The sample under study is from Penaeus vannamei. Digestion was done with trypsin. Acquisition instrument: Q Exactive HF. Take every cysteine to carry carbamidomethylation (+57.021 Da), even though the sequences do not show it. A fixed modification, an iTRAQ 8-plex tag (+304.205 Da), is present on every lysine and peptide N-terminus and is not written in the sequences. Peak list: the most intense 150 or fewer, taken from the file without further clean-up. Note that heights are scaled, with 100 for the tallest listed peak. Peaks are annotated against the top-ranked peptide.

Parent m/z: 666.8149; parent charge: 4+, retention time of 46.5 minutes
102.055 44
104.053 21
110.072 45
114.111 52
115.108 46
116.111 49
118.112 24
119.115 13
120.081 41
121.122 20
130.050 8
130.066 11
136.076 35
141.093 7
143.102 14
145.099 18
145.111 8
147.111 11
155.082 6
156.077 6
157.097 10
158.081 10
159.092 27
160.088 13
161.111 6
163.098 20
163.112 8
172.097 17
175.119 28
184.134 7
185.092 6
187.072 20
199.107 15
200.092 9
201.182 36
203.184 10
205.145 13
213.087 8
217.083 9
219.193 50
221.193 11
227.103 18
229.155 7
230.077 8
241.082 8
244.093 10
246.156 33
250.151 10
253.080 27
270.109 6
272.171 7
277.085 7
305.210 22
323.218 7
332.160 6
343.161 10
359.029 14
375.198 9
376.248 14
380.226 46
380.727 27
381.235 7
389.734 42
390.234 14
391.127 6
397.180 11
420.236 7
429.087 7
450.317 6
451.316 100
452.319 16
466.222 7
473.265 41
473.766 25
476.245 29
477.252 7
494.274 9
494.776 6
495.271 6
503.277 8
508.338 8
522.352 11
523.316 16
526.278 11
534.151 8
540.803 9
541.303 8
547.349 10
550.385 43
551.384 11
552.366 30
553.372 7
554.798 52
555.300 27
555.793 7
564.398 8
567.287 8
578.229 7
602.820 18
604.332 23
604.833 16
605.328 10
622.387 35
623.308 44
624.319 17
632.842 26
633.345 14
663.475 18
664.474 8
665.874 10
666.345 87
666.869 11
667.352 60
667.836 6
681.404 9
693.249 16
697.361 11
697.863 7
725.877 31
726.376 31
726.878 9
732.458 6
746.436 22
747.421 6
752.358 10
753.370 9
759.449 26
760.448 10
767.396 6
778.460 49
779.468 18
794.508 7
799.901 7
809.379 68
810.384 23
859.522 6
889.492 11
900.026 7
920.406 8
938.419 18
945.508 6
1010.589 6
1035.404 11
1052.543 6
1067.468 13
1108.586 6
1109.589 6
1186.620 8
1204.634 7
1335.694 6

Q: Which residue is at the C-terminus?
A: That is arginine (R).

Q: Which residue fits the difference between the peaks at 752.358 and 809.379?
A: The residue matching the gap of 57.021 is glycine (G), residue mass 57.021.

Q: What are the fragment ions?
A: imm. E = 102.06, imm. M = 104.05, imm. H = 110.07, tag reporter = 114.11, tag reporter = 115.11, tag reporter = 116.11, tag reporter = 118.11, tag reporter = 119.12, tag reporter = 121.12, imm. Y = 136.08, imm. W = 159.09, y1 = 175.12, int(GEG) = 244.09, y2 = 246.16, intact tag = 305.21, int(VGEG) = 343.16, y3 = 375.20, b1 = 376.25, b4^2+ = 380.23, b4^2+ M+1 = 380.73, int(GEGM[Oxidation]) = 391.13, b5^2+ = 473.27, b5^2+ M+1 = 473.77, y4 = 476.25, y4 M+1 = 477.25, b2 = 523.32, b6^2+ = 554.80, b6^2+ M+1 = 555.30, b7^2+ = 604.33, b7^2+ M+1 = 604.83, b3 = 622.39, y5 = 623.31, b8^2+ = 632.84, b8^2+ M+1 = 633.35, b9^2+ = 697.36, b9^2+ M+1 = 697.86, b10^2+ = 725.88, b10^2+ M+1 = 726.38, b10^2+ M+2 = 726.88, y6 = 752.36, b4 = 759.45, b4 M+1 = 760.45, y7 = 809.38, y7 M+1 = 810.38, y8-H2O = 920.41, y8 = 938.42, y9 = 1067.47, b6 = 1108.59, b6 M+1 = 1109.59

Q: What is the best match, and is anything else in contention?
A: AFVHWYVGEGM[Oxidation]EEGEFTEAR
Estimated probability: 99%

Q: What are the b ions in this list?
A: b1, b2, b3, b4, b5, b6, b7, b8, b9 and b10.